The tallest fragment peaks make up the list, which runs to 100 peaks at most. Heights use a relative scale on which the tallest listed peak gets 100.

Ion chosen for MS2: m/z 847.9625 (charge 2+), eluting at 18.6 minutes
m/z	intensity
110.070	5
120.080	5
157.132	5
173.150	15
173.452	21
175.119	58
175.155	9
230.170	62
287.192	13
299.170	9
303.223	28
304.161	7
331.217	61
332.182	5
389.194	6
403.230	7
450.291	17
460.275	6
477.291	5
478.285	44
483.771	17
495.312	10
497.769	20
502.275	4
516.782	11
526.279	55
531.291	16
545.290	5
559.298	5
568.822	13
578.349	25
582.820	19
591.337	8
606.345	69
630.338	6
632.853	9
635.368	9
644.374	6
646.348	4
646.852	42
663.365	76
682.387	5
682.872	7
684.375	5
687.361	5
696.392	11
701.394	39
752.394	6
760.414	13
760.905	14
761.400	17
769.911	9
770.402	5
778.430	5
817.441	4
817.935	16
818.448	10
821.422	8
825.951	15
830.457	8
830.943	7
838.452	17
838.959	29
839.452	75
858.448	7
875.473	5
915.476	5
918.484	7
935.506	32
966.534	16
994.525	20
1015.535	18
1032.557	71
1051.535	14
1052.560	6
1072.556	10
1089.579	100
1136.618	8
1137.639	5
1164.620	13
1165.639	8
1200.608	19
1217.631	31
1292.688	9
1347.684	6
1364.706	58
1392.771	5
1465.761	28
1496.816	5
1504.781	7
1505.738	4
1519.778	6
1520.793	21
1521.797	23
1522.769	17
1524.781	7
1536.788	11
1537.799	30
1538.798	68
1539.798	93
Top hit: [TMT6plex]-TFQGPPHGIQVER (0.99)
PTMs: a TMT 6/10/11-plex tag on the N-terminus
Error: +0.1 ppm
Backbone bonds with an ion: 12 of 12
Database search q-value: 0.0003
Order not shown by the fragments: none
Marked peaks: {"110.07": "Imm-H", "120.08": "Imm-F", "175.12": "y1", "230.17": "intact tag", "299.17": "internal-GIQ", "303.22": "a1", "304.16": "y2", "331.22": "b1", "389.19": "internal-GPPH", "403.23": "y3", "450.29": "a2", "460.28": "b2-H2O", "478.29": "b2", "497.77": "b7 2+", "502.28": "internal-PPHGI", "516.78": "y9 2+", "526.28": "b8 2+", "531.29": "y4", "545.29": "y10 2+", "578.35": "a3", "582.82": "b9 2+", "606.35": "b3", "630.34": "internal-PPHGIQ", "635.37": "a4", "644.37": "y5", "646.85": "b10 2+", "663.37": "b4", "684.38": "y6-NH3", "696.39": "b11 2+", "701.39": "y6", "752.39": "b12-NH3 2+", "760.41": "b5", "760.91": "b12 2+", "761.40": "b12 2+ isotope", "821.42": "y7-NH3", "838.45": "y7", "838.96": "precursor-H2O 2+", "839.45": "precursor-NH3 2+", "918.48": "y8-NH3", "935.51": "y8", "966.53": "a7", "994.53": "b7", "1015.54": "y9-NH3", "1032.56": "y9", "1072.56": "y10-NH3", "1089.58": "y10", "1164.62": "b9", "1200.61": "y11-NH3", "1217.63": "y11", "1292.69": "b10", "1347.68": "y12-NH3", "1364.71": "y12", "1520.79": "b12", "1521.80": "b12 isotope"}

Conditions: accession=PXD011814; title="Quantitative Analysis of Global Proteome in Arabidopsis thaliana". The analysed material came from Arabidopsis thaliana. The sample: material: seedling. Digestion of the proteins employed trypsin. The instrument in this experiment was Q Exactive; ions were fragmented by HCD.